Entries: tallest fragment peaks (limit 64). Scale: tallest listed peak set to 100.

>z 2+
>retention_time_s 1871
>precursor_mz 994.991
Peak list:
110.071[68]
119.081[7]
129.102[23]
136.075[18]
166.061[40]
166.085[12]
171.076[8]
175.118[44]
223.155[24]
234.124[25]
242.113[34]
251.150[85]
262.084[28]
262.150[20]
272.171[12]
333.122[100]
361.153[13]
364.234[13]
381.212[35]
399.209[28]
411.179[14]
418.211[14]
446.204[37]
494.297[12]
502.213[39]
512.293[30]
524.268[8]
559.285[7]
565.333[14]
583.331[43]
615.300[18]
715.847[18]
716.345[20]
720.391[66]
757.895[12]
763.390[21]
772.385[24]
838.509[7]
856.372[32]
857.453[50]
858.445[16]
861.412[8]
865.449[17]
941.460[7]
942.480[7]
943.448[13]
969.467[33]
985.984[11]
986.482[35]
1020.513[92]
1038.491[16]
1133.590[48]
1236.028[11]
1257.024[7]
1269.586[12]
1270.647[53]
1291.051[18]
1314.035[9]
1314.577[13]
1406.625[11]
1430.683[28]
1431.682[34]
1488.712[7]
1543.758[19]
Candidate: TC(cam)AILC(cam)HIYHHALHSR
Estimated confidence: very strong
Modified residues: carbamidomethylation on C2 and carbamidomethylation on C6 | Molecular formula: C86H133N29O22S2 | Monoisotopic mass: 1987.9621 Da | Intensity explained: 71% | Bond coverage: 14 of 15 | Precursor neutral mass: 1987.967 Da | Stretches of unproven order: T1-C2
Interpreted peaks:
- y1, 175.118
- y2, 262.150
- y3, 399.209
- y4, 512.293
- y5, 583.331
- y6, 720.391
- y7, 857.453
- y8, 1020.513
- y9, 1133.590
- y10, 1270.647
- y11, 1430.683
- y11^2, 715.847
- y12, 1543.758
- y12^2, 772.385
- b2, 262.084
- b3, 333.122
- b4, 446.204
- b5, 559.285
- b7, 856.372
- b8, 969.467
- b10, 1269.586
- b11, 1406.625
- y12-H2O^2, 763.390
- a4, 418.211
- precursor-H2O^2, 985.984
- precursor-NH3^2, 986.482
- internal HI-CO, 223.155
- internal HI, 251.150
- internal LC(cam)H, 411.179
- immonium H, 110.071
- immonium Y, 136.075
- y11^2 M+1, 716.345
- y11 M+1, 1431.682

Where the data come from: In terms of species, the sample is from Homo sapiens. Experimental condition: run type: fraction series; strain: MHCC97H; material: cells; health: hepatocellular carcinoma; method: Q Exactive, data-dependent LC-MS/MS. The data were collected using HCD fragmentation.